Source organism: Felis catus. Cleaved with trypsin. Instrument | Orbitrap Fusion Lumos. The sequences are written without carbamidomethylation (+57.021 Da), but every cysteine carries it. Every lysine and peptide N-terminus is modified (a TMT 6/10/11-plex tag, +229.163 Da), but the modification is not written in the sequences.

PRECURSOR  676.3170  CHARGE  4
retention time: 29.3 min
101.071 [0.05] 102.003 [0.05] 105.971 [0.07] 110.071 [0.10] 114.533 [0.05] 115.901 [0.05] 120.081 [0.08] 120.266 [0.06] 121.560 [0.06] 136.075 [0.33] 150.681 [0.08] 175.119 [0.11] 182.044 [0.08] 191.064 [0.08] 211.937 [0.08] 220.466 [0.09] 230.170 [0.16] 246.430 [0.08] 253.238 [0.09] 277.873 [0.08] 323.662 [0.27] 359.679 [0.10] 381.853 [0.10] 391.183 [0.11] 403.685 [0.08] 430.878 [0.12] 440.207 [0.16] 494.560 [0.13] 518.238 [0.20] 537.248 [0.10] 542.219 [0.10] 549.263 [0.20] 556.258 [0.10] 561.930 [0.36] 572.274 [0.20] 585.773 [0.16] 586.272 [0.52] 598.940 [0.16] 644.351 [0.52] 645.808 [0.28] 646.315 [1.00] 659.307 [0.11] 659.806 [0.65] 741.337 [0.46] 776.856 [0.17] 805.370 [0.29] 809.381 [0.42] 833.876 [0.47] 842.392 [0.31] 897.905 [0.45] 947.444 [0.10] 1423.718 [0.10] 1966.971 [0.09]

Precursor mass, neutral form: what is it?
M = (m/z − 1.00728) × 4 = 2701.239 Da.

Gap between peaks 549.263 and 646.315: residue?
Observed 97.052, residue mass 97.053, matched to proline (P).

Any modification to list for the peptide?
No, there is none to report.

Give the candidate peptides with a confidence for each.
1. TREEECHFYAGGQVYPGETSR - 99%

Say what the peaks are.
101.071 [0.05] [imm Q] 102.003 [0.05] [none] 105.971 [0.07] [none] 110.071 [0.10] [imm H] 114.533 [0.05] [none] 115.901 [0.05] [none] 120.081 [0.08] [imm F] 120.266 [0.06] [none] 121.560 [0.06] [none] 136.075 [0.33] [imm Y] 150.681 [0.08] [none] 175.119 [0.11] [y1] 182.044 [0.08] [none] 191.064 [0.08] [none] 211.937 [0.08] [none] 220.466 [0.09] [none] 230.170 [0.16] [cleaved tag] 246.430 [0.08] [none] 253.238 [0.09] [none] 277.873 [0.08] [none] 323.662 [0.27] [y6 2+] 359.679 [0.10] [none] 381.853 [0.10] [none] 391.183 [0.11] [b7 3+] 403.685 [0.08] [none] 430.878 [0.12] [none] 440.207 [0.16] [b8 3+] 494.560 [0.13] [b9 3+] 518.238 [0.20] [b10 3+] 537.248 [0.10] [b11 3+] 542.219 [0.10] [none] 549.263 [0.20] [y5] 556.258 [0.10] [b12 3+] 561.930 [0.36] [none] 572.274 [0.20] [none] 585.773 [0.16] [none] 586.272 [0.52] [b7 2+] 598.940 [0.16] [b13 3+] 644.351 [0.52] [none] 645.808 [0.28] [none] 646.315 [1.00] [y6] 659.307 [0.11] [none] 659.806 [0.65] [b8 2+] 741.337 [0.46] [b9 2+] 776.856 [0.17] [b10 2+] 805.370 [0.29] [b11 2+] 809.381 [0.42] [y7] 833.876 [0.47] [b12 2+] 842.392 [0.31] [none] 897.905 [0.45] [b13 2+] 947.444 [0.10] [b14 2+] 1423.718 [0.10] [none] 1966.971 [0.09] [none]

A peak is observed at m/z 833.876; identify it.
What appears at m/z 833.876 is b12 2+, namely the first 12 residues (TREEECHFYAGG), charge 2+.

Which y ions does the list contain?
y1, y5, y6 and y7.

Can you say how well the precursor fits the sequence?
Against the calculated m/z of 676.3171, the error is -0.2 ppm.

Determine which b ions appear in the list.
b7, b8, b9, b10, b11, b12, b13 and b14.